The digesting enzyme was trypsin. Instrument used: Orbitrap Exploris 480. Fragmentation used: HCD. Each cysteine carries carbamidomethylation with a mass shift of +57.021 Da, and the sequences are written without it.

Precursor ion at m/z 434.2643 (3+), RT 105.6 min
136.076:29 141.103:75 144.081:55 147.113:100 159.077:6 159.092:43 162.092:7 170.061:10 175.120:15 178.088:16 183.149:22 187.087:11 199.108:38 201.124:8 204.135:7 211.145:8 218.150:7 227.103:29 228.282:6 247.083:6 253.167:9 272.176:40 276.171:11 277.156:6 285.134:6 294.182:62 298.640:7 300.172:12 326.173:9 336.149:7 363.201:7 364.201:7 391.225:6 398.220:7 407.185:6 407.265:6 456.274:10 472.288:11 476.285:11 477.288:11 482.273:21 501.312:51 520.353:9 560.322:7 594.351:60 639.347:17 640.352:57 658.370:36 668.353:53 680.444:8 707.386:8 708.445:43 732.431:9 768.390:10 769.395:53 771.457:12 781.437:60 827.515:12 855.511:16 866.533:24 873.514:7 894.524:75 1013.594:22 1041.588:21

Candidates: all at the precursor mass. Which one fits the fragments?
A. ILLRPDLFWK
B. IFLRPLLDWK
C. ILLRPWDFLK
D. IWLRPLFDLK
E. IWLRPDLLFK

E = IWLRPDLLFK.

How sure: confident
Assigned peaks: 147.113 y1, 894.524 b7, 294.182 y2, 781.437 b6, 594.351 y9 2+, 501.312 y8 2+, 159.092 immonium W, 272.176 a2, 866.533 a7, 482.273 internal LRPD, 300.172 b2, 276.171 y2-H2O, 456.274 internal WLR, 520.353 y4, 732.431 y6, 326.173 internal PDL, 204.135 y3 2+, 407.265 y3, 391.225 b6 2+, 277.156 y2-NH3